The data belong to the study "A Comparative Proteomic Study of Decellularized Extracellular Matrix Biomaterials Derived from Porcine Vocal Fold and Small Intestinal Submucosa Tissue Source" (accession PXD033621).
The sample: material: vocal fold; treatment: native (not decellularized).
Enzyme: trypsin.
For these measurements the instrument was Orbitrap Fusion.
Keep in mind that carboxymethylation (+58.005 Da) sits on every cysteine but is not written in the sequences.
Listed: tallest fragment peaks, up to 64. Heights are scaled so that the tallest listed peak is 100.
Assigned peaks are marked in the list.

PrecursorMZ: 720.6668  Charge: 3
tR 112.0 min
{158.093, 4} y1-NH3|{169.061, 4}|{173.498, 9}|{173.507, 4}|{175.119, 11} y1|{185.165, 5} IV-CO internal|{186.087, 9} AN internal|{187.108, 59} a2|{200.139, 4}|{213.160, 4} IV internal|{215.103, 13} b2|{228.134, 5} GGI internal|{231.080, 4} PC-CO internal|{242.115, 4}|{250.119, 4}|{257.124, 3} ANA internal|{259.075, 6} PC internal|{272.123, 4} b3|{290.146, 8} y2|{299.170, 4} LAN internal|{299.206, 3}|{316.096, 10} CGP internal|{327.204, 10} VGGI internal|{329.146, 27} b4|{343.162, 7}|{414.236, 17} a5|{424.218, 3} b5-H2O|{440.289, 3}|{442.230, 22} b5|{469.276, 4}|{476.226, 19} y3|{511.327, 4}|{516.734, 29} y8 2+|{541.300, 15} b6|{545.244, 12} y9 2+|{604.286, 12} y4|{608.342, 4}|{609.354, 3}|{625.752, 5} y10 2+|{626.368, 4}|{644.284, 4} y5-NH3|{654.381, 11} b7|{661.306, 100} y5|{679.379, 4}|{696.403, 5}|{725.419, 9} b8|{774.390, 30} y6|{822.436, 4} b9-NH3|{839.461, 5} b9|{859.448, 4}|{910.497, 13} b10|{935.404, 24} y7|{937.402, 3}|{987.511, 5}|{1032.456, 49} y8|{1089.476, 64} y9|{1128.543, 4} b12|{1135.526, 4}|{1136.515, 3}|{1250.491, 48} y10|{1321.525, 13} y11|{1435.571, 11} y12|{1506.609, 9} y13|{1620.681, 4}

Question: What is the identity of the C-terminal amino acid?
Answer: Arginine, R.

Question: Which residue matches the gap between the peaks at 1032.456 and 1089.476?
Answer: Here the gap is 57.020, a match for glycine (G) with its residue mass of 57.021.

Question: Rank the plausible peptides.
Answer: {"DVGGIVLANACGPCIGQWDR": "firm"}

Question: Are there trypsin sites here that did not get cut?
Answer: None.

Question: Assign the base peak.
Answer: The ion y5 gives the peak at m/z 661.306; it corresponds to the last 5 residues (GQWDR), charge 1+.